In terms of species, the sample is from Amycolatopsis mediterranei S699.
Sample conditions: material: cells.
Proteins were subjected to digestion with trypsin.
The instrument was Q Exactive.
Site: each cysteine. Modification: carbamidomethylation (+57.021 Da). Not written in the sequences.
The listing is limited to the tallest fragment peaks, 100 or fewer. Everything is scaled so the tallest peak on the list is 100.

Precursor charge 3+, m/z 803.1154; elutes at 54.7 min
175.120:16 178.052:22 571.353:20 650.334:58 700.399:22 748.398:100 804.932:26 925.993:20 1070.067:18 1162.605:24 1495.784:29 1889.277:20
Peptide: LGVTSVELLPVHSFLDEPSLVR - very likely
Mods: none
Chemical formula: C110H179N27O33
Monoisotopic mass: 2406.3159 Da
Error: +3.5 ppm
Share of listed intensity explained: 84%
Cleavages seen: 8 of 21
Precursor neutral mass: 2406.324 Da
Labelled peaks:
mz,ion
175.120,y1 +R
571.353,y5
700.399,y6 +E
1162.605,y10
650.334,y11++ +H
1495.784,y13 +PV
748.398,y13++
804.932,y14++ +L
925.993,y16++ +EL